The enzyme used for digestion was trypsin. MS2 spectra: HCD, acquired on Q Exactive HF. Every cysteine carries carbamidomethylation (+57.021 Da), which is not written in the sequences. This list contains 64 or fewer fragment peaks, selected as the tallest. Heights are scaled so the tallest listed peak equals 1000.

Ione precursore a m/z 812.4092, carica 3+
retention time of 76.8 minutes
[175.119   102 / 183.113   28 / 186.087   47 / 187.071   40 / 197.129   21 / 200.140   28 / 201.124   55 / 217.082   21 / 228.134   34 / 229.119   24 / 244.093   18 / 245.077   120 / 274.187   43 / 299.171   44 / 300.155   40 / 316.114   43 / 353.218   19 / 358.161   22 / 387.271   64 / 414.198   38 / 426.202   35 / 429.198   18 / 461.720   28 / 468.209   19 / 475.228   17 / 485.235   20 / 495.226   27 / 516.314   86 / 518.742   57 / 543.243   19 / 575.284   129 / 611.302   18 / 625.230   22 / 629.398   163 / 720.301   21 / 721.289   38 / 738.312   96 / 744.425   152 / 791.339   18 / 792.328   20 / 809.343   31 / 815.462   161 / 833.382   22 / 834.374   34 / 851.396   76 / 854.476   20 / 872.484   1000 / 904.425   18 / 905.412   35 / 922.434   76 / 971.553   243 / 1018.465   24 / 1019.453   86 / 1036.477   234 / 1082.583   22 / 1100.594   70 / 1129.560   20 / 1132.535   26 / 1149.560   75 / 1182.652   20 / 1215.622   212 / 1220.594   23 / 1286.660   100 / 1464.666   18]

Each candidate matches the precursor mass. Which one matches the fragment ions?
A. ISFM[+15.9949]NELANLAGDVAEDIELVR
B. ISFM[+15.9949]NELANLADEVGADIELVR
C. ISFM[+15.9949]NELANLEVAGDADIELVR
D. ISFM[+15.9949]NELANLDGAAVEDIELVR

Chosen: B (ISFM[+15.9949]NELANLADEVGADIELVR). Matched b and y fragment ions: 16 for A, 21 for B, 15 for C and 14 for D.

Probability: 99%
Fragment ions:
y8: 872.48
y9: 971.55
b9: 1036.48
y11: 1215.62
y5: 629.40
y7: 815.46
y6: 744.43
internal DE: 245.08
y1: 175.12
y12: 1286.66
b6: 738.31
b9-NH3: 1019.45
y4: 516.31
b7: 851.40
b8: 922.43
b10: 1149.56
y10: 1100.59
y3: 387.27
b2: 201.12
internal AN: 186.09
internal LAN: 299.17
y2: 274.19
internal ADE: 316.11
internal LAD: 300.16
internal AD: 187.07
b6-NH3: 721.29
internal NLAD: 414.20
b8-NH3: 905.41
internal NL: 228.13
b7-NH3: 834.37
internal NL-CO: 200.14
b2-H2O: 183.11
b4: 495.23
b10-NH3: 1132.54
b9-H2O: 1018.47
internal EV: 229.12
b11: 1220.59
y10-H2O: 1082.58
internal DIE: 358.16
b7-H2O: 833.38
internal DE-CO: 217.08
b6-H2O: 720.30
y8-H2O: 854.48
b8-H2O: 904.43
internal LADE: 429.20
b13: 1464.67
internal NE: 244.09